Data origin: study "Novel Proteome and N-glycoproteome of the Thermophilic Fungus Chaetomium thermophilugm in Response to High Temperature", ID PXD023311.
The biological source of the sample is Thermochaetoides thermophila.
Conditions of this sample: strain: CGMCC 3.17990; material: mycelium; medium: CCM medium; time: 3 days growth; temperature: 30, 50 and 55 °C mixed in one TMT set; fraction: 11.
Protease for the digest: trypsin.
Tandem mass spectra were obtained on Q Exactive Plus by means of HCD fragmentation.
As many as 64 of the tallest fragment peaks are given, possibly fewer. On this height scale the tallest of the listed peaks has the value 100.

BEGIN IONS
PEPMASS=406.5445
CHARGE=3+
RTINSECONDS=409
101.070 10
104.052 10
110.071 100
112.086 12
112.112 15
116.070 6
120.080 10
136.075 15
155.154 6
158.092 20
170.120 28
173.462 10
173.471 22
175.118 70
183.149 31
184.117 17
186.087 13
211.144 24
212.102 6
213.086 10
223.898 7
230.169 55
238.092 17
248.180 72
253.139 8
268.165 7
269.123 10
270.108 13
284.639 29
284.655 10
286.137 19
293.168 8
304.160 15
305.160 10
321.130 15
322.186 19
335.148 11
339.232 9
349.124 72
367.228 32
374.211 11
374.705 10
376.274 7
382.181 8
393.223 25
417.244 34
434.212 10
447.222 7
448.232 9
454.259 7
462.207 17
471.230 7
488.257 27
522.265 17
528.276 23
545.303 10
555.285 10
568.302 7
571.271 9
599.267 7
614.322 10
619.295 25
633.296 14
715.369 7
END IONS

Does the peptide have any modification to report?
Yes. The peptide carries the following: a TMT 6/10/11-plex tag on the N-terminus.

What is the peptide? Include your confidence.
[TMT6plex]-HSNQEAFR
Posterior probability: 0.99

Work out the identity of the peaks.
175.118 y1
322.186 y2
393.223 y3
522.265 y4
367.228 b1
184.117 b1^2
454.259 b2
568.302 b3
284.655 b3^2
158.092 y1-NH3
305.160 y2-NH3
633.296 y5-NH3
339.232 a1
101.070 Imm-Q
110.071 Imm-H
112.086 Imm-R-NH3
120.080 Imm-F
230.169 cleaved tag

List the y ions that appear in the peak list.
y1, y2, y3 and y4.

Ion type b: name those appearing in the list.
b1, b2 and b3.

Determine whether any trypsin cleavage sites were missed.
There are none.

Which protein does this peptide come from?
Pre-mRNA-splicing factor RSE1 (CTHT_0024090, G0S5A2, Chaetomium thermophilum), residues 267 to 274.